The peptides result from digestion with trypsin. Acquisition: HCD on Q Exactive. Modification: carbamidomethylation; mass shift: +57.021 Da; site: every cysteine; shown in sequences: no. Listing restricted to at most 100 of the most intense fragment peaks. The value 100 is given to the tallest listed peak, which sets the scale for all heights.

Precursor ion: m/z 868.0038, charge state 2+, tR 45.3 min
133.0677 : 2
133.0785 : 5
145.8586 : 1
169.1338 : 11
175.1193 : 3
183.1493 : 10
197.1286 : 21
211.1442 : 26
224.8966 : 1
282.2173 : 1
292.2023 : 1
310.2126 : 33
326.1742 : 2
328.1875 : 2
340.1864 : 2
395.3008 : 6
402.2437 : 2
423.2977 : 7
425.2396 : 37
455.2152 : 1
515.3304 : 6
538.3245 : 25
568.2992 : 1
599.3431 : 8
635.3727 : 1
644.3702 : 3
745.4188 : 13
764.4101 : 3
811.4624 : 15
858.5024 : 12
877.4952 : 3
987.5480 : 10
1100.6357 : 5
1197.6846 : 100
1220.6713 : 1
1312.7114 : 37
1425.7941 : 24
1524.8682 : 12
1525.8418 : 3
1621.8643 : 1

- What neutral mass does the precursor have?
  1733.993 Da, found by subtracting 1.00728 from the m/z and multiplying the difference by 2.

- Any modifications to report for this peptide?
  No, none.

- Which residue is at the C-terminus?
  Residue: arginine (R).

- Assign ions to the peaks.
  {"175.1193": "y1 +R", "402.2437": "y3 +NI", "515.3304": "y4 +I", "644.3702": "y5 +E", "745.4188": "y6 +T", "858.5024": "y7 +I", "987.5480": "y8 +E", "1100.6357": "y9 +L", "1197.6846": "y10 +P", "599.3431": "y10^2", "1312.7114": "y11 +D", "1425.7941": "y12 +L", "1524.8682": "y13 +V", "811.4624": "y14^2 +P", "211.1442": "b2 +IP", "310.2126": "b3 +V", "423.2977": "b4 +L", "538.3245": "b5 +D", "635.3727": "b6 +P", "877.4952": "b8 +LE", "1220.6713": "b11 +ITE", "292.2023": "b3-18", "183.1493": "a2", "282.2173": "a3", "395.3008": "a4", "169.1338": "internal-PV-28", "197.1286": "internal-PV", "328.1875": "internal-VLD", "340.1864": "internal-PLE", "425.2396": "internal-PVLD", "455.2152": "internal-DPLE"}

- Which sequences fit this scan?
  IPVLDPLEITEINIR [99%]